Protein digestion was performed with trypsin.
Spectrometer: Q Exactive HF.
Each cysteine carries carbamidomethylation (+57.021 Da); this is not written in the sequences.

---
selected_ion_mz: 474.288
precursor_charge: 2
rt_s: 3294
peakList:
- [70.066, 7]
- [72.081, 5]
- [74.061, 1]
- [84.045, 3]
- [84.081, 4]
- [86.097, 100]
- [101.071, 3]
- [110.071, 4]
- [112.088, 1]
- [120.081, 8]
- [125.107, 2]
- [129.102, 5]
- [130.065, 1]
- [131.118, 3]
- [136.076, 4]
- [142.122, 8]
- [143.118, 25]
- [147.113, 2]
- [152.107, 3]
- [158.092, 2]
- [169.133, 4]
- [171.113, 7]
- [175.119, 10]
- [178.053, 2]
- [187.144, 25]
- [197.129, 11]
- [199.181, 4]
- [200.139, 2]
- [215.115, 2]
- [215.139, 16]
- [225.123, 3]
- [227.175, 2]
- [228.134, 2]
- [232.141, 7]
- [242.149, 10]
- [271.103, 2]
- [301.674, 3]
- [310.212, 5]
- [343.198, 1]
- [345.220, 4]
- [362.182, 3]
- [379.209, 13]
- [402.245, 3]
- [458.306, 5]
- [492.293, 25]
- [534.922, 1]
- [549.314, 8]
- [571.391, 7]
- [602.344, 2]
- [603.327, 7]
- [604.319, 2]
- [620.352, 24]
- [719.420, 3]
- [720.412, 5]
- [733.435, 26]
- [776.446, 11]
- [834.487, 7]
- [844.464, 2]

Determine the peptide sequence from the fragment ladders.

Precursor neutral mass is 946.561 Da (m/z 474.288, charge state 2+).

y series from the C-terminal end, starting value H2O + H+ (19.018):
y1 175.119: +156.101 = R
y2 232.141: +57.022 = G
y3 379.209: +147.068 = F
y4 492.293: +113.084 = L/I
y5 620.352: +128.059 = Q
y6 733.435: +113.083 = L/I
y7 834.487: +101.052 = T
Interval from the last y ion to the full peptide (MH+): 113.08 = L/I

The sequence assigned to this spectrum is LTLQIFGR, and its computed mass is 946.560 Da. The steps do not tell L from I, so the letters chosen there are not shown by the ladders.

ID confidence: confident, 99%
Peak labels:
175.12	y1
232.14	y2
379.21	y3
492.29	y4
620.35	y5
733.44	y6
834.49	y7
215.14	b2
158.09	y1-NH3
215.12	y2-NH3
362.18	y3-NH3
603.33	y5-NH3
197.13	b2-H2O
310.21	b3-H2O
187.14	a2
242.15	int LQ
343.20	int TLQ
74.06	imm. T
84.05	imm. Q-NH3
86.10	imm. L/I
101.07	imm. Q
112.09	imm. R-NH3
120.08	imm. F